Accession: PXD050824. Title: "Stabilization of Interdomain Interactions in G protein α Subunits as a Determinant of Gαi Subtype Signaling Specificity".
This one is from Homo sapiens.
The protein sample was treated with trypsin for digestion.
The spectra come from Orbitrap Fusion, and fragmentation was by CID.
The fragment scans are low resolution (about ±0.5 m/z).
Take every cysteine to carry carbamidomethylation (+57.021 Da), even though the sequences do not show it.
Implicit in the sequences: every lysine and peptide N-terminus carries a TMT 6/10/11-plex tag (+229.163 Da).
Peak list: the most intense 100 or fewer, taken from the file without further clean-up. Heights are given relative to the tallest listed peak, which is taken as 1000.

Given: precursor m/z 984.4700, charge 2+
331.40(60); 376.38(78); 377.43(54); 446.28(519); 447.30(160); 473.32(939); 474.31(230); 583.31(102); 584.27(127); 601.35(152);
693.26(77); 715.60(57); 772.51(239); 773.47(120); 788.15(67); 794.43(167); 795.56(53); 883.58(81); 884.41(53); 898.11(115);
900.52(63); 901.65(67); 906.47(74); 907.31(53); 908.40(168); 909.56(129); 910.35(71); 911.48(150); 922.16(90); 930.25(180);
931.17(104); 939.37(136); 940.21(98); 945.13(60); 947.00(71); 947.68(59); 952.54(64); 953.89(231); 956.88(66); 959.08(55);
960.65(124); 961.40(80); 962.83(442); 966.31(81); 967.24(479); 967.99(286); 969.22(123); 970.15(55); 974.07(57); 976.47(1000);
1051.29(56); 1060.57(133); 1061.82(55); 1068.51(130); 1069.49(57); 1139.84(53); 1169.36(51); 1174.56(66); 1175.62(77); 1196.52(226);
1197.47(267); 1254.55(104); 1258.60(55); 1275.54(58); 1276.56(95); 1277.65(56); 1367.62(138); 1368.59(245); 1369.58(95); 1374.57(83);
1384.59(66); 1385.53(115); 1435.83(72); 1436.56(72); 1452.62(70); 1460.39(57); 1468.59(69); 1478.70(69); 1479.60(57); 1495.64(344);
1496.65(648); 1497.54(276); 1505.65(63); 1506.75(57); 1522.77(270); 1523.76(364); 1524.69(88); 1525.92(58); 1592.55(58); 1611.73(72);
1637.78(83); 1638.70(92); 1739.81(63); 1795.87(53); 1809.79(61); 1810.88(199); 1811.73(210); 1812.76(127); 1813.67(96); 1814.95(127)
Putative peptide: TDSCTNCQGNQPK 0.99
Mods: only the fixed ones
Chemical formula: C72[13C]8H132N22[15N]2O29S2
Calculated monoisotopic mass: 1966.9243 Da
Backbone bonds with an ion: 12 of 12
Source protein: Nuclear receptor coactivator 4 (NCOA4, Q13772)
Measured neutral mass: 1966.925 Da
Order taken from the database: none
Peak identities: y1 at 376.38; y2 at 473.32; y3 at 601.35; y4 at 715.60; y5 at 772.51; y6 at 900.52; y7 at 1060.57; y8 at 1174.56; y9 at 1275.54; y10 at 1435.83; y11 at 1522.77; y12 at 1637.78; b2 at 446.28; b4 at 693.26; b5 at 794.43; b6 at 908.40; b7 at 1068.51; b8 at 1196.52; b10 at 1367.62; b11 at 1495.64; b12 at 1592.55; y3-H2O at 583.31; y6-NH3 at 883.58; y9-NH3 at 1258.60; y11-NH3 at 1505.65; b11-NH3 at 1478.70; b2 isotope at 447.30; y2 isotope at 474.31; y5 isotope at 773.47; b5 isotope at 795.56; y6-NH3 isotope at 884.41; b7 isotope at 1069.49; b11-NH3 isotope at 1479.60; y11-NH3 isotope at 1506.75; y12 isotope at 1638.70